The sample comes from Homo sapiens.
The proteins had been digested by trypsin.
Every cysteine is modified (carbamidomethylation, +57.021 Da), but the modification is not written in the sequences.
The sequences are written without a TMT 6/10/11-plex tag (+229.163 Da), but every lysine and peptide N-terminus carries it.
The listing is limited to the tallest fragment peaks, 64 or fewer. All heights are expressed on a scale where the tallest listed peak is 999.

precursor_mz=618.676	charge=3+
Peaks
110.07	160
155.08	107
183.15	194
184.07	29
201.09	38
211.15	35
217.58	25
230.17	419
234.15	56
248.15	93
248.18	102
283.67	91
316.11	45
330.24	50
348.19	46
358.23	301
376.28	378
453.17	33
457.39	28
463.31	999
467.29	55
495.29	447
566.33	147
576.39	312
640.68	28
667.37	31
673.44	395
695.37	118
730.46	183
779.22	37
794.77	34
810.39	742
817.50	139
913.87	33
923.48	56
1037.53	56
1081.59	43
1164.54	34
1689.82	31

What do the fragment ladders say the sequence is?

Precursor (3+) at m/z 618.676: neutral mass 1853.006 Da.

Series: y; read from: C-terminus; start: water plus a proton (19.018):
y1 376.28: +357.26 = K(+229.16)
y2 463.31: +87.03 = S
y3 576.39: +113.08 = L/I
y4 673.44: +97.05 = P
y5 730.46: +57.02 = G
y6 817.50: +87.04 = S
The whole peptide (MH+) lies 1036.51 above the last y ion, matching an unresolved gap

We read the b series from the N-terminus, starting from a proton (1.007):
b1 358.23: +357.22 = Q with the terminal +229.16
b2 495.29: +137.06 = H
b3 566.33: +71.04 = A
b4 695.37: +129.04 = E
b5 810.39: +115.02 = D
b6 923.48: +113.09 = L/I
b7 1037.53: +114.05 = N

So the match is QHAEDLNSGPLSK, and its mass works out to 1853.005 Da. Caveat: nothing in these steps tells L from I.

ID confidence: firm
Ion assignments: y1+ (376.28), y2+ (463.31), y3+ (576.39), y4+ (673.44), y5+ (730.46), y6+ (817.50), b1+ (358.23), b2+ (495.29), b2++ (248.15), b3+ (566.33), b3++ (283.67), b4+ (695.37), b4++ (348.19), b5+ (810.39), b6+ (923.48), b7+ (1037.53), b9-NH3+ (1164.54), a1+ (330.24), a2+ (467.29), int(GP) (155.08), int(PL-CO) (183.15), int(AE) (201.09), int(PL) (211.15), int(AED) (316.11), int(HAED) (453.17), imm H (110.07), cleaved tag (230.17)